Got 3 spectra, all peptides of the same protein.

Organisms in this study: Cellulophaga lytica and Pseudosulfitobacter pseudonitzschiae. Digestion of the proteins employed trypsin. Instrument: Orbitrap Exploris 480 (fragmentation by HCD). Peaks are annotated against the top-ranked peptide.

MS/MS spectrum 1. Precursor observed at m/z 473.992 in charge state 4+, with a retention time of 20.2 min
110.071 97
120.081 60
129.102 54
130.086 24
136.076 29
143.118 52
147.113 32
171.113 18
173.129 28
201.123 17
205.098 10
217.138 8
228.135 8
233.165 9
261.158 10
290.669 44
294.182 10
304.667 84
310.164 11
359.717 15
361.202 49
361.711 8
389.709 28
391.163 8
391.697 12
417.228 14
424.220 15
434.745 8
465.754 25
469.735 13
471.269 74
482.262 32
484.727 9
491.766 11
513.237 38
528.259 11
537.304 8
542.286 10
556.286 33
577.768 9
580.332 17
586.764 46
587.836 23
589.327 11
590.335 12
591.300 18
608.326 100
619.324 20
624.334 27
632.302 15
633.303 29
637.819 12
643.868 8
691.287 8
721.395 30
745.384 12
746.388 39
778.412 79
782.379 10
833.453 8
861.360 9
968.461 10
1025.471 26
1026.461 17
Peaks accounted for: 110.071 (H immonium), 120.081 (F immonium), 129.102 (y1-H2O+), 130.086 (y1-NH3+), 136.076 (Y immonium), 147.113 (y1+), 173.129 (internal LS-CO), 201.123 (internal LS), 205.098 (internal FG), 233.165 (internal IF-CO), 261.158 (internal IF), 294.182 (y2+), 304.667 (b5++), 310.164 (y5++), 391.163 (internal FGGE), 391.697 (y6++), 434.745 (b7++), 469.735 (p-NH3++++), 471.269 (b4+), 482.262 (y4+), 484.727 (y8++), 491.766 (b9++), 513.237 (y9++), 556.286 (b10++), 577.768 (y10-H2O++), 580.332 (a5+), 591.300 (b5-NH3+), 608.326 (b5+), 619.324 (y5+), 637.819 (b11++), 782.379 (y6+), 1025.471 (y9+)
Plausible peptides: {"RLSNHIFGGEYHSTFK": "near certain"}

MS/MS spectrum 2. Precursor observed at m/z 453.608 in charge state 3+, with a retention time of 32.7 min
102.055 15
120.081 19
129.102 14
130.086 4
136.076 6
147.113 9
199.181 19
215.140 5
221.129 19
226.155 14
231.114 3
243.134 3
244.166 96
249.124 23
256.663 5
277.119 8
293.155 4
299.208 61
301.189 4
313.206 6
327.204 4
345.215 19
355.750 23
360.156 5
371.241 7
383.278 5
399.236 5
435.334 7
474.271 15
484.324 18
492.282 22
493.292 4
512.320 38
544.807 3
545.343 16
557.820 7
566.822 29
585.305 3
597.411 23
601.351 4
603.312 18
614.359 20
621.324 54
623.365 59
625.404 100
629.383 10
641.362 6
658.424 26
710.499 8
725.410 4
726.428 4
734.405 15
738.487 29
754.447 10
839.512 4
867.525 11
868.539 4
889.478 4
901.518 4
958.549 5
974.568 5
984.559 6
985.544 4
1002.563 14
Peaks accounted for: 102.055 (E immonium), 120.081 (F immonium), 129.102 (y1-H2O+), 130.086 (y1-NH3+), 147.113 (y1+), 199.181 (a2+), 215.140 (internal EL-CO), 221.129 (internal FT-CO), 226.155 (y2-H2O+), 231.114 (internal FT-H2O), 243.134 (internal EL), 244.166 (y2+), 249.124 (internal FT), 256.663 (b4++), 277.119 (internal EF), 313.206 (b5++), 327.204 (y3-H2O+), 345.215 (y3+), 383.278 (b3+), 399.236 (internal IRE), 474.271 (y4-H2O+), 484.324 (a4+), 492.282 (y4+), 512.320 (b4+), 557.820 (y9-H2O++), 566.822 (y9++), 597.411 (a5+), 603.312 (y5-H2O+), 614.359 (y10-H2O++), 621.324 (y5+), 623.365 (y10++), 625.404 (b5+), 734.405 (y6+), 738.487 (b6+), 867.525 (b7+)
Plausible peptides: {"IIRELLEFTPK": "near certain"}

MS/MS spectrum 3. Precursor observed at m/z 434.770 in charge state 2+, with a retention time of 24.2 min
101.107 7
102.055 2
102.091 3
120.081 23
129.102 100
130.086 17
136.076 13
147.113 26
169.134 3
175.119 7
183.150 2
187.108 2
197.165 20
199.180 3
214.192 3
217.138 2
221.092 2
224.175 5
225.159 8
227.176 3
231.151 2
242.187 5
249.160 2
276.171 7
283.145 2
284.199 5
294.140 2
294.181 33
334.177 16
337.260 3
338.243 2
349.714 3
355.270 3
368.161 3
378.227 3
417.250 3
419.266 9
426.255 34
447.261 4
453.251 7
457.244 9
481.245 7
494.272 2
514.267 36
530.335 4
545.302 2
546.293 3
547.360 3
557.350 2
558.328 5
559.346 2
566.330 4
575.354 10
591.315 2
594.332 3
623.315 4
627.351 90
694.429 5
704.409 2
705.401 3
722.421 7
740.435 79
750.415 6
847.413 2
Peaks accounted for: 101.107 (a1+), 120.081 (F immonium), 129.102 (y1-H2O+), 130.086 (y1-NH3+), 136.076 (Y immonium), 147.113 (y1+), 199.180 (internal LL-CO), 214.192 (a2+), 221.092 (internal GY), 224.175 (b2-H2O+), 225.159 (b2-NH3+), 227.176 (internal LL), 242.187 (b2+), 276.171 (y2-H2O+), 284.199 (internal LLG), 294.181 (y2+), 334.177 (internal LGY), 337.260 (b3-H2O+), 338.243 (b3-NH3+), 355.270 (b3+), 368.161 (internal GYF), 426.255 (p-NH3++), 447.261 (internal LLGY), 457.244 (y3+), 481.245 (internal LGYF), 514.267 (y4+), 547.360 (a5+), 557.350 (b5-H2O+), 558.328 (b5-NH3+), 575.354 (b5+), 627.351 (y5+), 694.429 (a6+), 704.409 (b6-H2O+), 705.401 (b6-NH3+), 722.421 (b6+), 740.435 (y6+)
Plausible peptides: {"KLLGYFK": "near certain"}

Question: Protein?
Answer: VWFA domain-containing protein (Celly_1140, F0RFM0, Cellulophaga lytica).

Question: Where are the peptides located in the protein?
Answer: RLSNHIFGGEYHSTFK (19-34), IIRELLEFTPK (145-155), KLLGYFK (279-285).

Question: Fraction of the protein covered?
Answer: The peptides cover 34 of the 288 residues, i.e. 12%.